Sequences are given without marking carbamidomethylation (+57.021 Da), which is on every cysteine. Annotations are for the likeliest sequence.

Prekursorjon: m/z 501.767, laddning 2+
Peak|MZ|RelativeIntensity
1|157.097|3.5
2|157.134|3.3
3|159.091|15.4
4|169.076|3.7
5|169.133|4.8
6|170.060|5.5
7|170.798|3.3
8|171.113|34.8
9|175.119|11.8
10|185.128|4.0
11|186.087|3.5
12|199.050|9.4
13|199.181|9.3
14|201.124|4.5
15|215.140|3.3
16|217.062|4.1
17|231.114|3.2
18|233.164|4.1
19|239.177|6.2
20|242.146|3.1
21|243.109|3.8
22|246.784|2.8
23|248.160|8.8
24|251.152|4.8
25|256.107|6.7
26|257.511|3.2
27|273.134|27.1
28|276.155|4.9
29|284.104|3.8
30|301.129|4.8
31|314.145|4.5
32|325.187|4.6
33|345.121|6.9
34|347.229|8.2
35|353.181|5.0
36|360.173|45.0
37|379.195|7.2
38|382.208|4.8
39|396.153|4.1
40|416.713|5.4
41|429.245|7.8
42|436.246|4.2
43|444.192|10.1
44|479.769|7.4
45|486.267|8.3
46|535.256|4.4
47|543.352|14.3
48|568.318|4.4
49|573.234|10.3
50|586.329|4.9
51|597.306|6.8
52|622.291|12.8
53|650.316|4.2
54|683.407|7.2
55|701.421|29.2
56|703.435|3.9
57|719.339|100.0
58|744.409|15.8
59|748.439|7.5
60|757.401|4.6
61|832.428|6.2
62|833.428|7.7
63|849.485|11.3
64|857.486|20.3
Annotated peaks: y(2) +EK 276.155; y(4) +CV 535.256; y(5) +S 622.291; y(6) +P 719.339; y(6)(2+) 360.173; y(7) +L 832.428; y(7)(2+) 416.713; b(2) +GL 171.113; PSC internal 345.121; PSCV internal 444.192; PSCVE internal 573.234
Top hit: GLLPSCVEK
Chance of being right: 0.99
Chemical formula: C43H75N11O14S | Calculated mass: 1001.5216 Da | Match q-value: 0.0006 | Protein: Dimethylsulfoxide reductase chain B (dmsB2, O66481) | Residues: 128-136 | Organism: Aquifex aeolicus | Measured neutral mass: 1001.519 Da

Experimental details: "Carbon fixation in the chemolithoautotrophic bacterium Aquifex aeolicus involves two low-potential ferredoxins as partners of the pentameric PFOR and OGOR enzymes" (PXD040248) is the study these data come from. Sample organism: Aquifex aeolicus. Cleaved with trypsin. MS/MS on Q Exactive, fragmentation by HCD.